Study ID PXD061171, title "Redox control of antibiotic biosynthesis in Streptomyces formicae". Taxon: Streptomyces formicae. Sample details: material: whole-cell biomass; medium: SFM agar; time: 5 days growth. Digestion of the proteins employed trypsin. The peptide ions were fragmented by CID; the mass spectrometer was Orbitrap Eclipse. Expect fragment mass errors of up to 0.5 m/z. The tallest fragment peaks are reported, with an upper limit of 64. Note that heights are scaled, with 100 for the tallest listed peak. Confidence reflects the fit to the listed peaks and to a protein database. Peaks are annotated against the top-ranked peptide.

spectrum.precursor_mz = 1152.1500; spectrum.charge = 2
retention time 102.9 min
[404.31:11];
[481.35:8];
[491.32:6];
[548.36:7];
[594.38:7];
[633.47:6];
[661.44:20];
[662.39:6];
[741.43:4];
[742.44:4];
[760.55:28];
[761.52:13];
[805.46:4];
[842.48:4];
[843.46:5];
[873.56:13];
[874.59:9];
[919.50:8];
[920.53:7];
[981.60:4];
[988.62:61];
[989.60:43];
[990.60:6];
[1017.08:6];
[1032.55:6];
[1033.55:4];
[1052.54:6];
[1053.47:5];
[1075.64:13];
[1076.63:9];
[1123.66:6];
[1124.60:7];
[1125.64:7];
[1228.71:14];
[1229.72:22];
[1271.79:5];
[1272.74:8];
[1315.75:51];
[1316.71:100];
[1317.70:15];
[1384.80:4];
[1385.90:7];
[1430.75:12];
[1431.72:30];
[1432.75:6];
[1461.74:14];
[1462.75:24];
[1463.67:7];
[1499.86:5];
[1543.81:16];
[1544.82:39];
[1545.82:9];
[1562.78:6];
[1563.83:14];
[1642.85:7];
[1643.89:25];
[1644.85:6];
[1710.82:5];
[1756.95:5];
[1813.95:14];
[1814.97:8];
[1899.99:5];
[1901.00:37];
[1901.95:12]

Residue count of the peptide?
18 residues in total.

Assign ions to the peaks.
[(805.46, "y6"), (919.50, "y7"), (1032.55, "y8"), (1228.71, "y10"), (1315.75, "y11"), (1430.75, "y12"), (1543.81, "y13"), (1642.85, "y14"), (1899.99, "y17"), (404.31, "b1"), (491.32, "b2"), (548.36, "b3"), (661.44, "b4"), (760.55, "b5"), (873.56, "b6"), (988.62, "b7"), (1075.64, "b8"), (1271.79, "b10"), (1384.80, "b11"), (1813.95, "b14"), (633.47, "a4"), (662.39, "b4 isotope"), (761.52, "b5 isotope"), (874.59, "b6 isotope"), (989.60, "b7 isotope"), (1033.55, "y8 isotope"), (1076.63, "b8 isotope"), (1814.97, "b14 isotope")]

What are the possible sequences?
[+304.2071]-VSGLVLDSPVLNWETTLR - 99%

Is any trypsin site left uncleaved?
It has none.

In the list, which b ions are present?
b1, b2, b3, b4, b5, b6, b7, b8, b10, b11 and b14.

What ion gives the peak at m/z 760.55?
The m/z 760.55 peak is b5, meaning the first 5 residues (VSGLV), charge 1+.